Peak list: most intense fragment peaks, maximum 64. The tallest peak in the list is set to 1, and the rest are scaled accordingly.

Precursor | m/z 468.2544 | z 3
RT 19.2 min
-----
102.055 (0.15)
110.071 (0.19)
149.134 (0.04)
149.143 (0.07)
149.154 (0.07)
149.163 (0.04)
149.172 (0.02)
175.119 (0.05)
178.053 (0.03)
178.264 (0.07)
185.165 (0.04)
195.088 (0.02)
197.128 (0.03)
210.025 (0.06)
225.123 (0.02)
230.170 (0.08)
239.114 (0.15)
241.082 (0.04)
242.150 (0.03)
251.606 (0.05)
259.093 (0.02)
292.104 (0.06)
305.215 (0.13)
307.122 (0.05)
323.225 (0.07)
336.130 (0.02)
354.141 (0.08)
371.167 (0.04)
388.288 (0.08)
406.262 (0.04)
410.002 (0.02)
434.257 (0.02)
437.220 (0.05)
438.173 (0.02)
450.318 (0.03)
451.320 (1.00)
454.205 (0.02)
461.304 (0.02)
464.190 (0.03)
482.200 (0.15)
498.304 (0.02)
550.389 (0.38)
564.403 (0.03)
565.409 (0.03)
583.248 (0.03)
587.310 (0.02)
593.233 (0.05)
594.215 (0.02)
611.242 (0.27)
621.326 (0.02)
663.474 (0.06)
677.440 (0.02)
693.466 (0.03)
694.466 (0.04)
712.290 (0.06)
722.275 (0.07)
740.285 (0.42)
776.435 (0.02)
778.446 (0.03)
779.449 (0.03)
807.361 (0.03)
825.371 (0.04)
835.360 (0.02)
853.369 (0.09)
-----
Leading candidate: HTDQEELVK[TMTpro]
Certainty: high
Could also be: none
Mods: a TMTpro tag on K9
Molecular formula: C54[13C]7H100N14[15N]2O21
Theoretical neutral mass: 1401.7424 Da
Bond coverage: 7 of 8
Source protein: Collagen alpha-3(VI) chain (Col6a3, E9PWQ3)
Taxon: Mus musculus
Neutral mass: 1401.741 Da
Order taken from the database: H1-T2
Marked peaks:
102.055: immonium E
110.071: immonium H
239.114: b2
241.082: internal EE-H2O
259.093: internal EE
305.215: cleaved tag
336.130: b3-H2O
354.141: b3
451.320: y1
454.205: a4
464.190: b4-H2O
482.200: b4
550.389: y2
583.248: a5
593.233: b5-H2O
594.215: b5-NH3
611.242: b5
663.474: y3
712.290: a6
722.275: b6-H2O
740.285: b6
825.371: a7
835.360: b7-H2O
853.369: b7

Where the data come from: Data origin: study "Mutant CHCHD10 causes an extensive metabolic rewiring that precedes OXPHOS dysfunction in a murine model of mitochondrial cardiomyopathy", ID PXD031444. The sample was prepared from Mus musculus. Experimental condition: material: heart. The sample was digested using trypsin. MS instrument: Orbitrap Fusion Lumos | fragmentation: HCD.